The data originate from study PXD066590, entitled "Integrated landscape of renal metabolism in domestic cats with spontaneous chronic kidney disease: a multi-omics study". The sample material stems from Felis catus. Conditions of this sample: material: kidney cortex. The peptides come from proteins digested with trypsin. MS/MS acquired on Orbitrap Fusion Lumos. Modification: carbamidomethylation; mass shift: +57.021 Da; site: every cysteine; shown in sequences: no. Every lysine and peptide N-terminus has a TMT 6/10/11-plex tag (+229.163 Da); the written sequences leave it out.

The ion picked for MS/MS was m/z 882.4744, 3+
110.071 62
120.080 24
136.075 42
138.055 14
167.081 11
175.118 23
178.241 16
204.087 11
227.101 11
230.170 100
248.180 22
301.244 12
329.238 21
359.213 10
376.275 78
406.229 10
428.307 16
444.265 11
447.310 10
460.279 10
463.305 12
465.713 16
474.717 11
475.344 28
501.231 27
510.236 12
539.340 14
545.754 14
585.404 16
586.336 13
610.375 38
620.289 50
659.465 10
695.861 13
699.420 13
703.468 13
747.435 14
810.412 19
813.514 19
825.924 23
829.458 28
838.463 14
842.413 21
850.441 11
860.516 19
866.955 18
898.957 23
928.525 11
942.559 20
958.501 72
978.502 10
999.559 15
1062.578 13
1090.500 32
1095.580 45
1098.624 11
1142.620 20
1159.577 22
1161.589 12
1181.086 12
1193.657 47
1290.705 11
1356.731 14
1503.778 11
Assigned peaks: 175.118 y1 +R; 585.404 y5; 813.514 y7 +VE; 942.559 y8 +E; 1193.657 y11 +GGH; 1356.731 y12 +Y; 1503.778 y13 +F; 329.238 b1 +V; 428.307 b2 +V; 829.458 b6; 958.501 b7 +E; 1142.620 b9 +IA; 301.244 a1; 110.071 H immonium; 120.080 F immonium; 136.075 Y immonium; 230.170 intact tag
Leading candidate: VVANSEEIAFYGGHEVELALLR
Chance of being right: 0.99
Precursor mass error: -1.9 ppm
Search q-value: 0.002
Source protein: ATP binding cassette subfamily D member 1 (ABCD1, A0ABI7VXG5)
Likely interfering peptide: VADALTQAVAHM[+15.9949]DDLPTAMSALSDLHAYK, charge 4, m/z 883.21; its peaks: 376.275 y1; 539.340 y2; 586.336 b4; 610.375 y3; 699.420 b5; 747.435 y4; 860.516 y5; 928.525 b7; 999.559 b8; 1062.578 y7